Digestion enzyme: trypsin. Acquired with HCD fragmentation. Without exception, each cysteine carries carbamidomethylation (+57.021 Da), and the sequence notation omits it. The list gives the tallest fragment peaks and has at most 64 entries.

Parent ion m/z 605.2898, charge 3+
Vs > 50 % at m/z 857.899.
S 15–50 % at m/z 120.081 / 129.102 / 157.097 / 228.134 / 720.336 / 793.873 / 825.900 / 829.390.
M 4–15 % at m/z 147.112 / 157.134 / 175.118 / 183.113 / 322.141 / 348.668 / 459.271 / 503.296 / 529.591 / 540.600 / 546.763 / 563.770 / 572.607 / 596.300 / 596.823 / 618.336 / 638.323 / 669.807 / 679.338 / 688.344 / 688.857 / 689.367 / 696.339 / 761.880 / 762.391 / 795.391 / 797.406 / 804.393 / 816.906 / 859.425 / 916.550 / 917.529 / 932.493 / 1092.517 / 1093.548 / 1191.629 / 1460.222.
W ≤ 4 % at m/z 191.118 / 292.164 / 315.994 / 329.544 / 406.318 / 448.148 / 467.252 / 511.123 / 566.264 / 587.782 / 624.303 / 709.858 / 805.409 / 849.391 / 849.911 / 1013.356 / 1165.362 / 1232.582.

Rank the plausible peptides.
VGAFTM[Oxidation]VCKDADEAKR
How sure: 0.99
Alternatives: none

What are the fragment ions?
| m/z | ion |
|---|---|
| 175.118 | y(1) |
| 503.296 | y(4) |
| 618.336 | y(5) |
| 689.367 | y(6) |
| 804.393 | y(7) |
| 932.493 | y(8) |
| 1092.517 | y(9) |
| 546.763 | y(9)^2 |
| 596.300 | y(10)^2 |
| 669.807 | y(11)^2 |
| 720.336 | y(12)^2 |
| 793.873 | y(13)^2 |
| 829.390 | y(14)^2 |
| 857.899 | y(15)^2 |
| 157.097 | b(2) |
| 228.134 | b(3) |
| 587.782 | y(10)-NH3^2 |
| 688.344 | y(12)-CH4SO^2 |
| 825.900 | y(15)-CH4SO^2 |
| 849.391 | y(15)-NH3^2 |
| 129.102 | a(2) |
| 120.081 | Imm-F |

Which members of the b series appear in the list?
b2 and b3.

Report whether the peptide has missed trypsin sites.
Missed cleavages: 2; C-terminal to K9 and K15.